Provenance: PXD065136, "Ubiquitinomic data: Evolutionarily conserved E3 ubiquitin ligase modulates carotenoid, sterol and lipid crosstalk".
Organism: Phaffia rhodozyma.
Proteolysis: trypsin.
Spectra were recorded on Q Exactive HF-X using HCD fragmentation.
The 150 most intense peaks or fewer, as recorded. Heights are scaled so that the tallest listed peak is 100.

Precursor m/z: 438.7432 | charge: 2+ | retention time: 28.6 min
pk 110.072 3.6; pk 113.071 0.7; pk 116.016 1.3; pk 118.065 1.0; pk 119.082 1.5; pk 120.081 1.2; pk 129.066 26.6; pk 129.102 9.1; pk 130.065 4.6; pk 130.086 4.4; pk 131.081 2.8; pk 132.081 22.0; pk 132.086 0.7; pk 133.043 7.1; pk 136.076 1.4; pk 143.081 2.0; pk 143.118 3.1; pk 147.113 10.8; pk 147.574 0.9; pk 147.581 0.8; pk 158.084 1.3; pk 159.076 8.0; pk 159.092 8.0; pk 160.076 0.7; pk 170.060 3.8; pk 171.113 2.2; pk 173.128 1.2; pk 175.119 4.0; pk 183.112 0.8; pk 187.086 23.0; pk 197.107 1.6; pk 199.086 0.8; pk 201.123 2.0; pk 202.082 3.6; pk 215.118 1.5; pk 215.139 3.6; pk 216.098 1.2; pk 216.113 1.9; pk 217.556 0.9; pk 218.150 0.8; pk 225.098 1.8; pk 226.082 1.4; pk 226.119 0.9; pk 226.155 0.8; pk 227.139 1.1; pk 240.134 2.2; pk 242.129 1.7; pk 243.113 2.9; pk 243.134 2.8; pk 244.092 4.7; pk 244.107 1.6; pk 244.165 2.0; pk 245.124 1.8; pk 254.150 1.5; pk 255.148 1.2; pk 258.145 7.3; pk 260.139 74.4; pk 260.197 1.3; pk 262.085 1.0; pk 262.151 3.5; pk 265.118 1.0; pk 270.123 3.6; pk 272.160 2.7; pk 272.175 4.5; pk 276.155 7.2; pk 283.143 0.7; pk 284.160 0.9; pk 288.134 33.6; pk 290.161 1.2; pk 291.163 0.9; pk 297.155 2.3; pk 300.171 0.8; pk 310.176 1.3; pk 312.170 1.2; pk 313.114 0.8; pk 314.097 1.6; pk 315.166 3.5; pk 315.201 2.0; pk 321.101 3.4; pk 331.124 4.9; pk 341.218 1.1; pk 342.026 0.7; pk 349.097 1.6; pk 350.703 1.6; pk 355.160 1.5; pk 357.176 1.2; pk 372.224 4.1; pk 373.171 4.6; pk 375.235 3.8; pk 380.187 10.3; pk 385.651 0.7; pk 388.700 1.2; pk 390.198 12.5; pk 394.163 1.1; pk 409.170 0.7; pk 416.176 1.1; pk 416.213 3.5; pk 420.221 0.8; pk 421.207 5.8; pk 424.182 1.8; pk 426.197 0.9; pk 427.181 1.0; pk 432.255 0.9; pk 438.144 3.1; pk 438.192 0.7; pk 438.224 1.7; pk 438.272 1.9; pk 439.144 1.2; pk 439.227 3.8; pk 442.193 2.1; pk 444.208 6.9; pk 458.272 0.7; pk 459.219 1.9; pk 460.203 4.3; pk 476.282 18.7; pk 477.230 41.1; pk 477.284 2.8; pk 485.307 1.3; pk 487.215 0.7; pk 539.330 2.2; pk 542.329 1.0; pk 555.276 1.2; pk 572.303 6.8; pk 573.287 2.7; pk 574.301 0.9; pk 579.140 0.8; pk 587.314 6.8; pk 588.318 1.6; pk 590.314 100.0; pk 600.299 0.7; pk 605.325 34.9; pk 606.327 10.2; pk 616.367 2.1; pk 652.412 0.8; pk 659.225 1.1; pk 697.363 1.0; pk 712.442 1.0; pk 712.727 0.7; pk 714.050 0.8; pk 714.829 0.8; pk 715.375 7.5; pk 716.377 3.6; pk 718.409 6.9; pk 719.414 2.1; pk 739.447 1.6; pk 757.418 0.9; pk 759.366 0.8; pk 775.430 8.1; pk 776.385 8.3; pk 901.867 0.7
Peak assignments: 175.119 y1, 262.151 y2, 375.235 y3, 476.282 y4, 605.325 y5, 718.409 y6, 775.430 y7, 159.076 b2, 272.160 b3, 245.124 y2-NH3, 458.272 y4-H2O, 587.314 y5-H2O, 350.703 y6-H2O++, 757.418 y7-H2O, 254.150 b3-H2O, 131.081 a2, 244.165 a3, 132.086 a2 isotope, 477.284 y4 isotope, 588.318 y5-H2O isotope, 606.327 y5 isotope, 719.414 y6 isotope
Putative peptide: TGIETISR (confidence 99%)
Mods: none
Matched intensity: 17%
Protein's organism: Phaffia rhodozyma
Order not shown by the fragments: none